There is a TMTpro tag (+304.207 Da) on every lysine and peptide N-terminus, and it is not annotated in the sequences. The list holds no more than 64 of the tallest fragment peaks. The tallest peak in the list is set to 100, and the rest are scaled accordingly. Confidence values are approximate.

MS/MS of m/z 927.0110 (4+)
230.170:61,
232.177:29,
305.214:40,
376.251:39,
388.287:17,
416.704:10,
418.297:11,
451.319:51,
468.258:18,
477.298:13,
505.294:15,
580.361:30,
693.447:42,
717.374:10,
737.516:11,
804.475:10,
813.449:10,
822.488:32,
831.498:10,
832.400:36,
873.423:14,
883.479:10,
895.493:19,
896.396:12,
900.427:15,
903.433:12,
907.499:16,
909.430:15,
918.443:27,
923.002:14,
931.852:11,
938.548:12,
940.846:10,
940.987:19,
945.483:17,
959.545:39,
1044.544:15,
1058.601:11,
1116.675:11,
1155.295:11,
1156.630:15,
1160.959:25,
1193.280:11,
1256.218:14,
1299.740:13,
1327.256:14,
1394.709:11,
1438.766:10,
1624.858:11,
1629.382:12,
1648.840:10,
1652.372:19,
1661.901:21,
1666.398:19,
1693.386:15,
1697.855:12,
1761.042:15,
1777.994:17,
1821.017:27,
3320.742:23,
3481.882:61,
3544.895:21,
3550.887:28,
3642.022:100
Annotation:
305.214  intact tag
376.251  b1
451.319  y1
477.298  a2
505.294  b2
580.361  y2
693.447  y3
717.374  b4-CH4SO
804.475  y4-H2O
822.488  y4
831.498  y9++
832.400  b5-CH4SO
896.396  b5
938.548  y11++
945.483  b6-CH4SO
959.545  y5
1761.042  y10
Sequence: AEM[+15.9949]EDLVSSKDDVGKNVHELEK
Chance of being right: 0.99
Also possible: nothing close
Modifications: oxidation on M3 | Formula: C135[13C]28H270N32[15N]8O53S | Monoisotopic mass: 3704.0085 Da | Error: +1.7 ppm | Share of listed intensity explained: 32% | Bond coverage: 11 of 21 | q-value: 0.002 | Protein: Myosin-11 (Myh11, O08638) | Protein positions: 1511-1532 | Protein's organism: Mus musculus | Measured neutral mass: 3704.015 Da

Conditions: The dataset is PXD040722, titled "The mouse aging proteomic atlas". The sample is from Mus musculus. The protease here was trypsin. Instrument: Orbitrap Fusion Lumos.